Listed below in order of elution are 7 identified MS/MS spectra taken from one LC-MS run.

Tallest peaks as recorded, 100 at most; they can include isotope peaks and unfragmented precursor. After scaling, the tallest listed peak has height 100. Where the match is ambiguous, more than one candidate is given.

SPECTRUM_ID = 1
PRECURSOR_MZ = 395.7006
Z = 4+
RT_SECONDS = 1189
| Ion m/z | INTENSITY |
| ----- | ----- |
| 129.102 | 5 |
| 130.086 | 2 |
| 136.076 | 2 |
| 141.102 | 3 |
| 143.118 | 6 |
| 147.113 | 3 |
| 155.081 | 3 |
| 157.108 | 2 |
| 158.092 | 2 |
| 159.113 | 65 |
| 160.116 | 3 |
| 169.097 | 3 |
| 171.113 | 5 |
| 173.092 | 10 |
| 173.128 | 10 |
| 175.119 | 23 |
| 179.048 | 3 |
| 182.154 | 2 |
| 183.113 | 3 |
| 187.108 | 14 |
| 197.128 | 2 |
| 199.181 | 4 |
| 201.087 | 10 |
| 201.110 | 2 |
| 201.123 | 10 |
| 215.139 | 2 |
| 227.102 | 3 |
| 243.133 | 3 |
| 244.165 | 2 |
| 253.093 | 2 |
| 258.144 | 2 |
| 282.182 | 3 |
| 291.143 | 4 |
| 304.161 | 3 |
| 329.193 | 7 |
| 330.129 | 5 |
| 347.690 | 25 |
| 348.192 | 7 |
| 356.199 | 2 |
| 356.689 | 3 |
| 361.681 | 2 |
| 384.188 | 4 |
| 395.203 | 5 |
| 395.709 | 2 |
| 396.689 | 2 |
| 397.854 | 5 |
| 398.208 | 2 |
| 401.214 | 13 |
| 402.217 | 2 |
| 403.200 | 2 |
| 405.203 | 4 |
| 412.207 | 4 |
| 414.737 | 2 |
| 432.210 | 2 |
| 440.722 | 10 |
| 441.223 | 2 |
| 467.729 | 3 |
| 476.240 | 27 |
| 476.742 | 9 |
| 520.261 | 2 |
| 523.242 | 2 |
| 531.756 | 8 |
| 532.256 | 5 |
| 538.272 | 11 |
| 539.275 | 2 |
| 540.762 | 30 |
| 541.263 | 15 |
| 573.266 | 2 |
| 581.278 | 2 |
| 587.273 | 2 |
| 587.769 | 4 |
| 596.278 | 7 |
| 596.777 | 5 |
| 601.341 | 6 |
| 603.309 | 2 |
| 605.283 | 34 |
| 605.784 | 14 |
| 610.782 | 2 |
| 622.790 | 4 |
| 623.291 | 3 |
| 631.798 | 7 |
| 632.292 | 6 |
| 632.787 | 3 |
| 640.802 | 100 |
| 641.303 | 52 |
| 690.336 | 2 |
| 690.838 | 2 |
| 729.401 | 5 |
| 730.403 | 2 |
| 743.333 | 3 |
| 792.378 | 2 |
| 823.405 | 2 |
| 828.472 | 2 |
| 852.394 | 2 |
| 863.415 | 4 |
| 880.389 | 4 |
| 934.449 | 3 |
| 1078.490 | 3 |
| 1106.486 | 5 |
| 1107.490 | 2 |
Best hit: LSVAEEAADRHPER
How sure: 0.99
Assigned peaks: 175.119 = y1 +R; 304.161 = y2 +E; 401.214 = y3 +P; 201.110 = y3(2+); 538.272 = y4 +H; 347.690 = y5(2+) +R; 405.203 = y6(2+) +D; 440.722 = y7(2+) +A; 476.240 = y8(2+) +A; 540.762 = y9(2+) +E; 605.283 = y10(2+) +E; 640.802 = y11(2+) +A; 690.336 = y12(2+) +V; 201.123 = b2 +LS; 157.108 = y1-18; 158.092 = y1-17; 384.188 = y3-17; 520.261 = y4-18; 792.378 = y6-17; 863.415 = y7-17; 432.210 = y7-17(2+); 934.449 = y8-17; 467.729 = y8-17(2+); 531.756 = y9-18(2+); 596.278 = y10-18(2+); 631.798 = y11-18(2+); 632.292 = y11-17(2+); 183.113 = b2-18; 282.182 = b3-18; 173.128 = a2; 143.118 = int VA-28; 159.113 = int SV-28; 169.097 = int SV-18; 171.113 = int VA; 173.092 = int AE-28; 187.108 = int SV; 201.087 = int AE; 227.102 = int PE; 258.144 = int SVA; 330.129 = int AEE; 160.116 = int SV-28 isotope; 348.192 = y5(2+) isotope; 402.217 = y3 isotope; 441.223 = y7(2+) isotope; 476.742 = y8(2+) isotope; 532.256 = y9-18(2+) isotope; 539.275 = y4 isotope; 541.263 = y9(2+) isotope; 596.777 = y10-18(2+) isotope; 605.784 = y10(2+) isotope; 632.787 = y11-17(2+) isotope; 641.303 = y11(2+) isotope; 690.838 = y12(2+) isotope

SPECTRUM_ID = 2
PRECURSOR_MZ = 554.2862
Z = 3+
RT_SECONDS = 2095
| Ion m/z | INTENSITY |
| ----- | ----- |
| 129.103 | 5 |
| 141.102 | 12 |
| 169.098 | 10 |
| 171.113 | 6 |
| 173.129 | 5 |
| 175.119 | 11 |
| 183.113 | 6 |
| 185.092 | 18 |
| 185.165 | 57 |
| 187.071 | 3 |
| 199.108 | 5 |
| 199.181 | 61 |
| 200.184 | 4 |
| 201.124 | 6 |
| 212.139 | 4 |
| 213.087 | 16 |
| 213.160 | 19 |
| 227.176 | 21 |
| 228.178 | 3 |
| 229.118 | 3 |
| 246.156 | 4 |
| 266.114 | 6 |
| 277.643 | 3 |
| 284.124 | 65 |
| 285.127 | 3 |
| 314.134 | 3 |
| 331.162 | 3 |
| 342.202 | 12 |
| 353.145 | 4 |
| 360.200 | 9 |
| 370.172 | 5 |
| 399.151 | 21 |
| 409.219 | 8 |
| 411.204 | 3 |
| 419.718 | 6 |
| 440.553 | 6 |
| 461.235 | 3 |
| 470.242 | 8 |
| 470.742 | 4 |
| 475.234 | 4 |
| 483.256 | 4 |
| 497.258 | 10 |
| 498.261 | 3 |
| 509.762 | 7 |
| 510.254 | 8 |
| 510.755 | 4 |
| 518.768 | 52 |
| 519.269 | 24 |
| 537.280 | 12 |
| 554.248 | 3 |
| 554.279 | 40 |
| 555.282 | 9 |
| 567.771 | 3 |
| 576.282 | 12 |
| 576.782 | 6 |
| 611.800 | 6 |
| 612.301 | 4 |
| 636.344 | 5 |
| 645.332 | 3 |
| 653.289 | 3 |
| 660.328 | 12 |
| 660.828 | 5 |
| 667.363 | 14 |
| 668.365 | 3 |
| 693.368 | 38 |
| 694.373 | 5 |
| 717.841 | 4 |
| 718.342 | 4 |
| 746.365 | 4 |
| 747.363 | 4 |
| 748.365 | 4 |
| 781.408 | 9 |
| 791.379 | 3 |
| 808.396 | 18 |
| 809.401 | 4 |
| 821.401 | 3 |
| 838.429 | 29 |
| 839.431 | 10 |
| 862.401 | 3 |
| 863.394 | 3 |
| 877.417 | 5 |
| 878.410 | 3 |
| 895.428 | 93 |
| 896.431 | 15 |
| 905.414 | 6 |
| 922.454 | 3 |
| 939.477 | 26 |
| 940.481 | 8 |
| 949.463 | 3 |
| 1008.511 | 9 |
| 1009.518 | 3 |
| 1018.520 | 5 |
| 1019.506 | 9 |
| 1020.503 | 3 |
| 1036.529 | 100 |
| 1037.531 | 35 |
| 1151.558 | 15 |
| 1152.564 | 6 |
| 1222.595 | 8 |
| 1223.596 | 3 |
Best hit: ILDPADPTGNLGHNAR
How sure: 0.99
Assigned peaks: 175.119 = y1 +R; 246.156 = y2 +A; 360.200 = y3 +N; 497.258 = y4 +H; 277.643 = y5(2+) +G; 667.363 = y6 +L; 781.408 = y7 +N; 838.429 = y8 +G; 419.718 = y8(2+); 939.477 = y9 +T; 470.242 = y9(2+); 1036.529 = y10 +P; 518.768 = y10(2+); 1151.558 = y11 +D; 576.282 = y11(2+); 1222.595 = y12 +A; 611.800 = y12(2+); 660.328 = y13(2+) +P; 440.553 = y13(3+); 717.841 = y14(2+) +D; 227.176 = b2 +IL; 342.202 = b3 +D; 821.401 = y8-17; 411.204 = y8-17(2+); 922.454 = y9-17; 461.235 = y9-18(2+); 1018.520 = y10-18; 1019.506 = y10-17; 509.762 = y10-18(2+); 510.254 = y10-17(2+); 567.771 = y11-17(2+); 199.181 = a2; 141.102 = int PA-28; 169.098 = int PA; 171.113 = int LG; 185.092 = int DP-28; 187.071 = int AD; 199.108 = int PT; 201.124 = int LD-28; 213.087 = int DP; 229.118 = int LD; 284.124 = int DPA; 314.134 = int DPT; 370.172 = int PTGN; 399.151 = int DPAD; 483.256 = int PTGNL; 200.184 = a2 isotope; 228.178 = b2 isotope; 285.127 = int DPA isotope; 470.742 = y9(2+) isotope; 498.261 = y4 isotope; 510.755 = y10-17(2+) isotope; 519.269 = y10(2+) isotope; 576.782 = y11(2+) isotope; 612.301 = y12(2+) isotope; 660.828 = y13(2+) isotope; 668.365 = y6 isotope; 718.342 = y14(2+) isotope; 839.431 = y8 isotope; 940.481 = y9 isotope; 1020.503 = y10-17 isotope; 1037.531 = y10 isotope; 1152.564 = y11 isotope; 1223.596 = y12 isotope

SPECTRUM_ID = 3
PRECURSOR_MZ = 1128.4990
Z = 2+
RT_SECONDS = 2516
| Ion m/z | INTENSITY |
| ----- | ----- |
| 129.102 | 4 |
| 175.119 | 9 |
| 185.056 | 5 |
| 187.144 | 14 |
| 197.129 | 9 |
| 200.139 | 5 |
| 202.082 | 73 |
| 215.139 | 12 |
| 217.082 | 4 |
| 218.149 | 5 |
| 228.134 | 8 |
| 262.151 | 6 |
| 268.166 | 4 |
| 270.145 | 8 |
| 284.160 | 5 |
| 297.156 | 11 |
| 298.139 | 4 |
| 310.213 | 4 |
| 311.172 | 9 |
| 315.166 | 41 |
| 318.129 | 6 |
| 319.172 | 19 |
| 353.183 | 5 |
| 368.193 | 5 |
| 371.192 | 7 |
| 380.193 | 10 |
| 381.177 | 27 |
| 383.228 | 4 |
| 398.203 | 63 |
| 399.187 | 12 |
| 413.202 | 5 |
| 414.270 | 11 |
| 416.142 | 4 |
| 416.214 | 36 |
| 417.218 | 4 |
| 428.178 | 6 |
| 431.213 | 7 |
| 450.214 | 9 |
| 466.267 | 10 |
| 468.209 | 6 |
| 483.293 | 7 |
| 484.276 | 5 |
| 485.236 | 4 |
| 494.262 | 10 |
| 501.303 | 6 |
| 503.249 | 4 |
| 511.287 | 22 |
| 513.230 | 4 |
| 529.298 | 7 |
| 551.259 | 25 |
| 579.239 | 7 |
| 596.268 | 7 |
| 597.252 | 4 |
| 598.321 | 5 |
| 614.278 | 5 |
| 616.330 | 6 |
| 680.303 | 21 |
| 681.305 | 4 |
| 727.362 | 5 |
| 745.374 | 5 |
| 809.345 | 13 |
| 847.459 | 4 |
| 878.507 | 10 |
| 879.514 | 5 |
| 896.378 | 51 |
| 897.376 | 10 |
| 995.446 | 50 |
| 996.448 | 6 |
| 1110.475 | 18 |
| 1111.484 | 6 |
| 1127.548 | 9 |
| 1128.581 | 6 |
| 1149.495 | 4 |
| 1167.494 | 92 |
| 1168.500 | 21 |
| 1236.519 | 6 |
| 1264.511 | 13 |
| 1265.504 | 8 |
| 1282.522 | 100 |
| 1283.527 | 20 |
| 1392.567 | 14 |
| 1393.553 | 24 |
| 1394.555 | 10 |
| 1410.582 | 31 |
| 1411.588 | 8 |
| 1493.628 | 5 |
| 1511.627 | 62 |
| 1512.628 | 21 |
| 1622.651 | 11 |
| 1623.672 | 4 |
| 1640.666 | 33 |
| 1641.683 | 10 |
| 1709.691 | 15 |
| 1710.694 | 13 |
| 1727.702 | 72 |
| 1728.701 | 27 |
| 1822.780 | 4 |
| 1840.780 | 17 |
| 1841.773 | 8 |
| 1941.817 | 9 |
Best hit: SNLTLSETQN[Deamidated]GDVSEETMGSR
How sure: 0.99
Assigned peaks: 175.119 = y1 +R; 262.151 = y2 +S; 319.172 = y3 +G; 450.214 = y4 +M; 551.259 = y5 +T; 680.303 = y6 +E; 809.345 = y7 +E; 896.378 = y8 +S; 995.446 = y9 +V; 1110.475 = y10 +D; 1167.494 = y11 +G; 1282.522 = y12 +N[Deamidated]; 1410.582 = y13 +Q; 1511.627 = y14 +T; 1640.666 = y15 +E; 1727.702 = y16 +S; 1840.780 = y17 +L; 1941.817 = y18 +T; 202.082 = b2 +SN; 315.166 = b3 +L; 416.214 = b4 +T; 529.298 = b5 +L; 616.330 = b6 +S; 745.374 = b7 +E; 1264.511 = y12-18; 1392.567 = y13-18; 1393.553 = y13-17; 1493.628 = y14-18; 1622.651 = y15-18; 1709.691 = y16-18; 1822.780 = y17-18; 185.056 = b2-17; 297.156 = b3-18; 298.139 = b3-17; 398.203 = b4-18; 399.187 = b4-17; 511.287 = b5-18; 598.321 = b6-18; 727.362 = b7-18; 501.303 = a5; 187.144 = int LT-28; 197.129 = int LT-18; 200.139 = int NL-28; 215.139 = int LT; 217.082 = int SE; 228.134 = int NL; 318.129 = int SET; 416.142 = int QN[Deamidated]GD; 431.213 = int TLSE; 417.218 = b4 isotope; 681.305 = y6 isotope; 897.376 = y8 isotope; 996.448 = y9 isotope; 1111.484 = y10 isotope; 1168.500 = y11 isotope; 1283.527 = y12 isotope; 1394.555 = y13-17 isotope; 1411.588 = y13 isotope; 1512.628 = y14 isotope; 1641.683 = y15 isotope; 1710.694 = y16-18 isotope; 1728.701 = y16 isotope; 1841.773 = y17 isotope

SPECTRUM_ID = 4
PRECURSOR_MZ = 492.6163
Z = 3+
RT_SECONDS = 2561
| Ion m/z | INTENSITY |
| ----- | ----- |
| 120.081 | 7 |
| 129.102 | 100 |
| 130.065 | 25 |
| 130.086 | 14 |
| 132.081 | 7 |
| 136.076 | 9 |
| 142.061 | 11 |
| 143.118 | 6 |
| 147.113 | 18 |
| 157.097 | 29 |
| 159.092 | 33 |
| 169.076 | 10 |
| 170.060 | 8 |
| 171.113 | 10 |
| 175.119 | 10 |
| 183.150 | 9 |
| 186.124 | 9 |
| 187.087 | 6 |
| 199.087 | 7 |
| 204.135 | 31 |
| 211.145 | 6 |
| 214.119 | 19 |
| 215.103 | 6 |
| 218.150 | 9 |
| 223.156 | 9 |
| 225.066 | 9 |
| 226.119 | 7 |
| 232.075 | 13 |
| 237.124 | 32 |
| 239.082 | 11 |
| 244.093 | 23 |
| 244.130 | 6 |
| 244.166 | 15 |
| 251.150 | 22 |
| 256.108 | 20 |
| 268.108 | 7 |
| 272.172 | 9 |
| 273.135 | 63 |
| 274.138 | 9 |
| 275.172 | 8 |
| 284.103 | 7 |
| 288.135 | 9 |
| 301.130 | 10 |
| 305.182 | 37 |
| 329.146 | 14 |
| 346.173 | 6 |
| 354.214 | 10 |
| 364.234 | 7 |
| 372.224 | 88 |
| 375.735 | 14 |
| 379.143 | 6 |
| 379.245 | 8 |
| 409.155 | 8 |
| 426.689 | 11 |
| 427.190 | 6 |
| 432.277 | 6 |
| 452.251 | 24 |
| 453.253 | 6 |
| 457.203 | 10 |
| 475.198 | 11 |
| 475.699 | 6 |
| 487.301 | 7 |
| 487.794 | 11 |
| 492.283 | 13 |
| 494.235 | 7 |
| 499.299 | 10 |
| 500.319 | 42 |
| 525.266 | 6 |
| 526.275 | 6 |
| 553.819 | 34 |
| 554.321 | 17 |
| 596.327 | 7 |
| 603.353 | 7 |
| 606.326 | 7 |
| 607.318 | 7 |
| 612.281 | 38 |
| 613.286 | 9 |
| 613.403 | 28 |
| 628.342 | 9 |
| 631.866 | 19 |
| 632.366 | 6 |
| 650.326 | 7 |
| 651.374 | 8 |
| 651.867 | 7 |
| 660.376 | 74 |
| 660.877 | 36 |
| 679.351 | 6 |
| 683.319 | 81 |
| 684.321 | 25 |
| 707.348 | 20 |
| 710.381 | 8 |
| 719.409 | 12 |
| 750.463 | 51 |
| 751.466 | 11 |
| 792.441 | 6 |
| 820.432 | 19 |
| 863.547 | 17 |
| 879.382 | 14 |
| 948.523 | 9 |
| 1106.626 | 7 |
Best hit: [Carbamyl]-LGGVDQIHIKPGAK
How sure: 0.99
Assigned peaks: 147.113 = y1 +K; 218.150 = y2 +A; 275.172 = y3 +G; 372.224 = y4 +P; 500.319 = y5 +K; 613.403 = y6 +I; 750.463 = y7 +H; 375.735 = y7(2+); 863.547 = y8 +I; 432.277 = y8(2+); 1106.626 = y10 +DQ; 553.819 = y10(2+); 603.353 = y11(2+) +V; 631.866 = y12(2+) +G; 660.376 = y13(2+) +G; 157.097 = b1 +[Carbamyl]-L; 214.119 = b2 +G; 130.086 = y1-17; 354.214 = y4-18; 487.794 = y9-17(2+); 651.374 = y13-18(2+); 651.867 = y13-17(2+); 129.102 = a1; 186.124 = a2; 226.119 = int PGA; 329.146 = int GGVD; 364.234 = int IHI; 379.245 = int HIK; 494.235 = int DQIH; 554.321 = y10(2+) isotope; 632.366 = y12(2+) isotope; 660.877 = y13(2+) isotope; 751.466 = y7 isotope

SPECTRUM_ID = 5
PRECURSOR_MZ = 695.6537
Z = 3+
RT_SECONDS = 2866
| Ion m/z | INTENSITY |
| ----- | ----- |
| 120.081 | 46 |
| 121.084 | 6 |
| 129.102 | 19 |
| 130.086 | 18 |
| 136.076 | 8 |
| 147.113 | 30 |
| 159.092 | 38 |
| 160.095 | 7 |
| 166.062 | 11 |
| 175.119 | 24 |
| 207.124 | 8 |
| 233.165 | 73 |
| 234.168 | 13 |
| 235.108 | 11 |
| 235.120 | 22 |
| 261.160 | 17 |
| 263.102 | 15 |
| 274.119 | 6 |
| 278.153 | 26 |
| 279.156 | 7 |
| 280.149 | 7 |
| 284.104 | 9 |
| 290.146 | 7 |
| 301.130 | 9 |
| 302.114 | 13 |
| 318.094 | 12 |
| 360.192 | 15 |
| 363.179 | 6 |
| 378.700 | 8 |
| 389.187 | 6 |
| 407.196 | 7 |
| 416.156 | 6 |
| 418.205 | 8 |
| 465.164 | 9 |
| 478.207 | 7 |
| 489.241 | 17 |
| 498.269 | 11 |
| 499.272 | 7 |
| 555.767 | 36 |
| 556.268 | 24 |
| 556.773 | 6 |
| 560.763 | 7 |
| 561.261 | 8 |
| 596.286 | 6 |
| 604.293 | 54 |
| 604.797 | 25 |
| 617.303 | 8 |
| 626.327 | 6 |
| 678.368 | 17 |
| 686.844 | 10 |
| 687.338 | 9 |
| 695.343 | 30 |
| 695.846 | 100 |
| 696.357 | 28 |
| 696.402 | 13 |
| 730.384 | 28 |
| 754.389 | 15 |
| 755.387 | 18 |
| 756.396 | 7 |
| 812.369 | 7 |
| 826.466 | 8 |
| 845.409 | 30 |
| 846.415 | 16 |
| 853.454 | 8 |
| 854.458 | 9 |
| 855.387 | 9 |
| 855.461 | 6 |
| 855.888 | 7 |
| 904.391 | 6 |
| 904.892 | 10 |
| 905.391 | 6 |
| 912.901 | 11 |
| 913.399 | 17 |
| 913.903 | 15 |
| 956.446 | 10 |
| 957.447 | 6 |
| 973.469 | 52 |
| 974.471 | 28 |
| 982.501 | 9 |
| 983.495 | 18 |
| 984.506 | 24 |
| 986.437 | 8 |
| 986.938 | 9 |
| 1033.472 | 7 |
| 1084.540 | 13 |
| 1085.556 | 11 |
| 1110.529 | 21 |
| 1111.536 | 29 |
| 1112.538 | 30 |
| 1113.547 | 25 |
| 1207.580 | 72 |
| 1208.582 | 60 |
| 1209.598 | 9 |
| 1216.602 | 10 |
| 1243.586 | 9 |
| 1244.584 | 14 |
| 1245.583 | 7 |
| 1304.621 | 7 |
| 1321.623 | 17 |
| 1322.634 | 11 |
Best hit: IFDSDWNPHQDLQAQDR
How sure: 0.99
Assigned peaks: 175.119 = y1 +R; 290.146 = y2 +D; 418.205 = y3 +Q; 489.241 = y4 +A; 617.303 = y5 +Q; 730.384 = y6 +L; 845.409 = y7 +D; 973.469 = y8 +Q; 1110.529 = y9 +H; 555.767 = y9(2+); 1207.580 = y10 +P; 604.293 = y10(2+); 1321.623 = y11 +N; 855.387 = y14(2+) +SDW; 912.901 = y15(2+) +D; 986.437 = y16(2+) +F; 261.160 = b2 +IF; 956.446 = y8-17; 904.391 = y15-17(2+); 233.165 = a2; 207.124 = int PH-28; 235.108 = int FD-28; 235.120 = int PH; 263.102 = int FD; 274.119 = int DW-28; 301.130 = int WN; 302.114 = int DW; 318.094 = int DSD; 363.179 = int PHQ; 416.156 = int DWN; 465.164 = int FDSD; 478.207 = int PHQD; 120.081 = immonium F; 159.092 = immonium W; 121.084 = immonium F isotope; 160.095 = immonium W isotope; 234.168 = a2 isotope; 556.268 = y9(2+) isotope; 556.773 = y9(2+) 2nd isotope; 604.797 = y10(2+) isotope; 846.415 = y7 isotope; 855.888 = y14(2+) isotope; 904.892 = y15-17(2+) isotope; 905.391 = y15-17(2+) 2nd isotope; 913.399 = y15(2+) isotope; 913.903 = y15(2+) 2nd isotope; 957.447 = y8-17 isotope; 974.471 = y8 isotope; 986.938 = y16(2+) isotope; 1111.536 = y9 isotope; 1112.538 = y9 2nd isotope; 1113.547 = y9 3rd isotope; 1208.582 = y10 isotope; 1322.634 = y11 isotope

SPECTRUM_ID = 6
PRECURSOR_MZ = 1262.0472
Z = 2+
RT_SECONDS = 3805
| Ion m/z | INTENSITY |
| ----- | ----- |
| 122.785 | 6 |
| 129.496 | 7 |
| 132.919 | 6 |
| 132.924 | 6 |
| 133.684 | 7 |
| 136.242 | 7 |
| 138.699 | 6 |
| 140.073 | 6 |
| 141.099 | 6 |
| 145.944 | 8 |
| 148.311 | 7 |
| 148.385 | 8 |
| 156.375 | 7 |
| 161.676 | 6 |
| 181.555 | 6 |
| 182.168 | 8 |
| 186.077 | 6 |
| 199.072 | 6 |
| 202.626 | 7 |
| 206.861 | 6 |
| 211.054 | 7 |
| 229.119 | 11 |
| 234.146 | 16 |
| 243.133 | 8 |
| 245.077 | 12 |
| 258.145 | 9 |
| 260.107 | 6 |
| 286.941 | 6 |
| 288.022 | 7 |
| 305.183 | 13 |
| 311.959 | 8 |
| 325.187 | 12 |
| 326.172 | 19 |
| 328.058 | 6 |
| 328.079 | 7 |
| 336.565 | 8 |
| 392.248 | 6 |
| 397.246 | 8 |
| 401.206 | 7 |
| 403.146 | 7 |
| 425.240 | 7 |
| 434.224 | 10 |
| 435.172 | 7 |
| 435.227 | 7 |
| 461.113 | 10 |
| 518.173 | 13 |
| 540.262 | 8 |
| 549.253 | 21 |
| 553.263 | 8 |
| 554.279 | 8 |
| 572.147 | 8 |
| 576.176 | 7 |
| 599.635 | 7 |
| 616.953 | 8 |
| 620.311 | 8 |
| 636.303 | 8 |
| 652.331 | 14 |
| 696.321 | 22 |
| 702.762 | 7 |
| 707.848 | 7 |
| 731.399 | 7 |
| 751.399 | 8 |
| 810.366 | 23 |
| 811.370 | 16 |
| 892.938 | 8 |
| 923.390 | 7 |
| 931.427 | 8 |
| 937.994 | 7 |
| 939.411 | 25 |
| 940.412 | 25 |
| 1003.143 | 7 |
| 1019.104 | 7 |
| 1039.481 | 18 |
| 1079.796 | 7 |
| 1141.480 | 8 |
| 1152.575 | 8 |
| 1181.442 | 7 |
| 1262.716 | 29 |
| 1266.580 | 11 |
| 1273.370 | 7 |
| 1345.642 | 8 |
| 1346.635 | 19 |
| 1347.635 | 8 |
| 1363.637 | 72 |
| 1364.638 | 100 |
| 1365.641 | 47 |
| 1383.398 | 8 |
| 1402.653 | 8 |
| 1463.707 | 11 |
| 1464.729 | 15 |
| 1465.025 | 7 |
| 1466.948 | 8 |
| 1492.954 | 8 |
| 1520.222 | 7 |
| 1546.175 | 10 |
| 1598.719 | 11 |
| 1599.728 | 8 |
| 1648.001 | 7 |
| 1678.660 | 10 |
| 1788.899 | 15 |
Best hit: LATGEDDDDEVPDLVENFDEASK
How sure: 0.90
Assigned peaks: 234.146 = y2 +SK; 305.183 = y3 +A; 434.224 = y4 +E; 549.253 = y5 +D; 696.321 = y6 +F; 810.366 = y7 +N; 939.411 = y8 +E; 1266.580 = y11 +DLV; 1363.637 = y12 +P; 1345.642 = y12-18; 325.187 = b4-18; 326.172 = int EVP; 403.146 = int TGED; 425.240 = int VPDL; 461.113 = int DDDD; 811.370 = y7 isotope; 940.412 = y8 isotope; 1364.638 = y12 isotope; 1365.641 = y12 2nd isotope

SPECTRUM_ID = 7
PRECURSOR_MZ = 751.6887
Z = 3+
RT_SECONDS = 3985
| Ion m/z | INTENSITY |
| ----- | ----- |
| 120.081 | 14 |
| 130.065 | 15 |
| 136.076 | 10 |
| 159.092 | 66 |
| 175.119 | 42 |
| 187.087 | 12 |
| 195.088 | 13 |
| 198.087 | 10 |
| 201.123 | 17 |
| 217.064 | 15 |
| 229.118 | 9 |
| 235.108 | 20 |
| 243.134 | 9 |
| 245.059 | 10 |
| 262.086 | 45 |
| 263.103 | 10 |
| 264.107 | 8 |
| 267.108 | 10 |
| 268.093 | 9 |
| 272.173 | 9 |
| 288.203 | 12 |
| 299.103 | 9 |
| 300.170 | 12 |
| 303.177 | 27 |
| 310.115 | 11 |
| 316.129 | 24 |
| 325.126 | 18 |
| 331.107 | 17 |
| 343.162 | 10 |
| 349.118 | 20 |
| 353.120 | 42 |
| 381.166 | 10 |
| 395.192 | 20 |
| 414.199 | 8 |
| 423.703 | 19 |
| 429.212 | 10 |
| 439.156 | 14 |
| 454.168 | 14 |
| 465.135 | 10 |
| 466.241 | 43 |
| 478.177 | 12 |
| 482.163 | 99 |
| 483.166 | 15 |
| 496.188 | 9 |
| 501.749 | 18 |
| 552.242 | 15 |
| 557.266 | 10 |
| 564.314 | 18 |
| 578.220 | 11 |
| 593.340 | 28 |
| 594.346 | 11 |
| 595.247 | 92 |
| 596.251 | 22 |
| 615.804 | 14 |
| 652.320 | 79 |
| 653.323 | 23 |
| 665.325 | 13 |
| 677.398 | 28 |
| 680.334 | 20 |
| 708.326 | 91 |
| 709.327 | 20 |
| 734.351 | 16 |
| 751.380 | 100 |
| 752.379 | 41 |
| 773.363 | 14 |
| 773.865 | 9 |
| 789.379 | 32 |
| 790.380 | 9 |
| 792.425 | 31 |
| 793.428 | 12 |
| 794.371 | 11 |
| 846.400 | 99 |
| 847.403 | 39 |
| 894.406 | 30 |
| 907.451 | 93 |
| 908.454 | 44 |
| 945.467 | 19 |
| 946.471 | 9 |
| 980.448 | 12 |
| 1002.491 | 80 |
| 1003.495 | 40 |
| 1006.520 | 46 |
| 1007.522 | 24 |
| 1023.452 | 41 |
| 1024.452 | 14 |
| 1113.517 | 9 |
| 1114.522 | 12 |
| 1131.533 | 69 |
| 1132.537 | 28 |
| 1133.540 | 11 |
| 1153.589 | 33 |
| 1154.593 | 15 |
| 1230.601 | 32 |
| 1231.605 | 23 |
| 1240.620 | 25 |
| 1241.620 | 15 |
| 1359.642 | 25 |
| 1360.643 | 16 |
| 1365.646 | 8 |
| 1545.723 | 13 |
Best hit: [Carbamyl]-GDHELLWEVEGVGHWYQR
How sure: 0.99
Assigned peaks: 175.119 = y1 +R; 303.177 = y2 +Q; 466.241 = y3 +Y; 652.320 = y4 +W; 789.379 = y5 +H; 395.192 = y5(2+); 846.400 = y6 +G; 423.703 = y6(2+); 945.467 = y7 +V; 1002.491 = y8 +G; 501.749 = y8(2+); 1131.533 = y9 +E; 1230.601 = y10 +V; 615.804 = y10(2+); 1359.642 = y11 +E; 1545.723 = y12 +W; 773.363 = y12(2+); 353.120 = b3 +[Carbamyl]-GDH; 482.163 = b4 +E; 595.247 = b5 +L; 708.326 = b6 +L; 894.406 = b7 +W; 1023.452 = b8 +E; 1113.517 = y9-18; 557.266 = y9-18(2+); 325.126 = a3; 454.168 = a4; 680.334 = a6; 195.088 = int GH; 201.123 = int EV-28; 229.118 = int EV; 243.134 = int EL; 267.108 = int HE; 300.170 = int LW; 316.129 = int WE; 343.162 = int EGVG; 381.166 = int GHW; 429.212 = int LWE; 136.076 = immonium Y; 159.092 = immonium W; 483.166 = b4 isotope; 596.251 = b5 isotope; 653.323 = y4 isotope; 709.327 = b6 isotope; 773.865 = y12(2+) isotope; 790.380 = y5 isotope; 847.403 = y6 isotope; 946.471 = y7 isotope; 1003.495 = y8 isotope; 1024.452 = b8 isotope; 1132.537 = y9 isotope; 1133.540 = y9 2nd isotope; 1231.605 = y10 isotope; 1360.643 = y11 isotope

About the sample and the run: Species: Homo sapiens. Recorded for this sample: clinical group: histologically normal; time: adult; material: CD4+ T cells; extract: basic reversed-phase peptide fractionation; method: basic reversed-phase fractionation, LTQ Orbitrap Elite; fraction: 10. Fragmented using HCD.